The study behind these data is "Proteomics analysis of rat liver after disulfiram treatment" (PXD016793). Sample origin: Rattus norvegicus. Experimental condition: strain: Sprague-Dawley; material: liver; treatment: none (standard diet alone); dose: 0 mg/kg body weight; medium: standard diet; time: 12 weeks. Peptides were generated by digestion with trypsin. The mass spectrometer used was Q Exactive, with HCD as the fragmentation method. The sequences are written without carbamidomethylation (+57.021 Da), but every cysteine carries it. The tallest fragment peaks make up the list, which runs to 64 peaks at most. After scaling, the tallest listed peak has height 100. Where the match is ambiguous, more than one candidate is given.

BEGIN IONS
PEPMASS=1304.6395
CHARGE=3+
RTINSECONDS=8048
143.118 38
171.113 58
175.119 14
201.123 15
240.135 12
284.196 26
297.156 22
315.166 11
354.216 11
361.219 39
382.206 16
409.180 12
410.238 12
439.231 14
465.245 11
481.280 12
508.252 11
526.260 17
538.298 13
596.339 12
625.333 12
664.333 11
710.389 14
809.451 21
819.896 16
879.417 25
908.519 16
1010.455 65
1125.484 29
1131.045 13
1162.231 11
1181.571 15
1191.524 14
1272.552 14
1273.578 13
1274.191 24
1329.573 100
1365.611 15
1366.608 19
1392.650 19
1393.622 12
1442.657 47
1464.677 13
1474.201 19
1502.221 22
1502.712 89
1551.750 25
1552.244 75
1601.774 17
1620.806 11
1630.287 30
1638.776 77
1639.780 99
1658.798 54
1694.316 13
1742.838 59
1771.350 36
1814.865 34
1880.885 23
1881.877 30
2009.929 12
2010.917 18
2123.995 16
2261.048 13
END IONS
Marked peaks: [(175.119, "y1 +R"), (361.219, "y3 +VS"), (664.333, "y6 +STD"), (879.417, "y9 +GGT"), (1010.455, "y10 +M"), (1125.484, "y11 +D"), (1272.552, "y12 +F"), (1329.573, "y13 +G"), (1442.657, "y14 +I"), (1638.776, "y16 +PV"), (819.896, "y16++"), (1881.877, "y19 +GGQ(deam)"), (2010.917, "y20 +E"), (2123.995, "y21 +L"), (2261.048, "y22 +H"), (1131.045, "y22++"), (1392.650, "y27++"), (1474.201, "y28++ +Y"), (1502.712, "y29++ +G"), (1552.244, "y30++ +V"), (1601.774, "y31++ +V"), (1630.287, "y32++ +G"), (1658.798, "y33++ +G"), (1694.316, "y34++ +A"), (1742.838, "y35++ +P"), (1771.350, "y36++ +G"), (1814.865, "y37++ +S"), (171.113, "b2 +AV"), (284.196, "b3 +L"), (596.339, "b7"), (710.389, "b9 +GG"), (809.451, "b10 +V"), (908.519, "b11 +V"), (410.238, "b5-H2O"), (143.118, "a2"), (201.123, "int. LS"), (481.280, "int. PAGGVV"), (1639.780, "y16 isotope")]
Peptide candidates:
1. AVLSGPAGGVVGYSATTYHLEGGQ(deam)PVIGFDMGGTSTDVSR	likely
Neutral mass: 3910.897 Da